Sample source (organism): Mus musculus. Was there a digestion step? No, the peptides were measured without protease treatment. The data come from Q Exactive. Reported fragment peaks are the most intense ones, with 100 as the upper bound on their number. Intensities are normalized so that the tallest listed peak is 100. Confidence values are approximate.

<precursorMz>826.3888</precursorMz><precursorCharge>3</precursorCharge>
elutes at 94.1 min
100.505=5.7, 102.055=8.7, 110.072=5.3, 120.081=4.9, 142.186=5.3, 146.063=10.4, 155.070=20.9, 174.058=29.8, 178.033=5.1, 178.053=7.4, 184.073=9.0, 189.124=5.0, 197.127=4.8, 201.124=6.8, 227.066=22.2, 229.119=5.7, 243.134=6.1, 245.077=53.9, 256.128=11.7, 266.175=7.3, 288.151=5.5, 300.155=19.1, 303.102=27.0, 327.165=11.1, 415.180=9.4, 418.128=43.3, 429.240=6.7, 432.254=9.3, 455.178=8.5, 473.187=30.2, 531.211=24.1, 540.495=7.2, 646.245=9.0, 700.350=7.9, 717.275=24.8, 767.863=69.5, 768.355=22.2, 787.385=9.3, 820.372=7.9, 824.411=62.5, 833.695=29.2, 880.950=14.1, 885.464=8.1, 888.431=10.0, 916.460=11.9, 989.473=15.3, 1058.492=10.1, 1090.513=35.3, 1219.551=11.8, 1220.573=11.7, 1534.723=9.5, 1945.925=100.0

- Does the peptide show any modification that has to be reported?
  Yes, it is modified: acetylation on the N-terminus.

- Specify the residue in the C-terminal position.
  Glycine [G].

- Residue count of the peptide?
  22 amino acid residues.

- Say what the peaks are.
  102.06: immonium E, 110.07: immonium H, 146.06: a1, 174.06: b1, 189.12: y2, 201.12: internal LS, 227.07: internal ED-H2O, 229.12: internal DL, 243.13: internal LE, 245.08: internal ED, 300.16: internal LDA, 303.10: b2, 415.18: internal DLDA, 418.13: b3, 432.25: y4, 473.19: internal EDLD, 531.21: b4, 646.25: b5, 700.35: y6, 717.28: b6, 767.86: y14++, 787.39: y7, 820.37: p-H2O+++, 824.41: y15++, 880.95: y16++, 888.43: y8, 916.46: y17++, 989.47: y9, 1090.51: y10, 1219.55: y11, 1534.72: y14

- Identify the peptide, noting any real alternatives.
  [Acetyl]-MEDLDALLSDLETTTSHMSRLG [very strong, 99%]

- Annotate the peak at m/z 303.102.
  Assignment for m/z 303.102: b2, i.e. the first 2 residues (ME), charge 1+.

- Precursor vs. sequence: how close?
  The calculated m/z comes out at 826.3893, for an error of -0.6 ppm.

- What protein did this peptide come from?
  Transforming growth factor beta-1-induced transcript 1 protein (Tgfb1i1, Q62219), residues 1 to 22.